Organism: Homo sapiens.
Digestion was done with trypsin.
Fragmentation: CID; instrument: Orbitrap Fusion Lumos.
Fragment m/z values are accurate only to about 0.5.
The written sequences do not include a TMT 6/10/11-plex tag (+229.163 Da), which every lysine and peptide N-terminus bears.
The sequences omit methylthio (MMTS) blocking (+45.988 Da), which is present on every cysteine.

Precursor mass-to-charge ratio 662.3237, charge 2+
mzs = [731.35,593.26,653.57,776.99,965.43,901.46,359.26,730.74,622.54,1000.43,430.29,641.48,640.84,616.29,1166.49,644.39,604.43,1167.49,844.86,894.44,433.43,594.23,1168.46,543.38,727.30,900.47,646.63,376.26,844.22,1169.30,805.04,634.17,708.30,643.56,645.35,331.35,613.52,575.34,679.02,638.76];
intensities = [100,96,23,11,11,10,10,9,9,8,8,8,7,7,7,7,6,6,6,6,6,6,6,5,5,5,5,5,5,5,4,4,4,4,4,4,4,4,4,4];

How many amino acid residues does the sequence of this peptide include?
A total of 9 residues.

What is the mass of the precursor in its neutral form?
Take the m/z, subtract 1.00728, multiply what remains by 2, and you get 1322.633 Da.

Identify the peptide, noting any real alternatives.
- EAWDLGVCR (0.99)

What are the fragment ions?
{"b(4)": 731.35, "y(5)": 593.26, "precursor-H2O++": 653.57, "y(8)": 965.43, "b(6)": 901.46, "b(1)": 359.26, "b(7)": 1000.43, "b(2)": 430.29, "b(3)": 616.29, "y(7)": 894.44, "y(5) M+1": 594.23, "y(6)": 708.30, "a(1)": 331.35}

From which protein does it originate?
E3 ubiquitin-protein ligase TRIM21 (TRIM21, P19474), residues 352 to 360.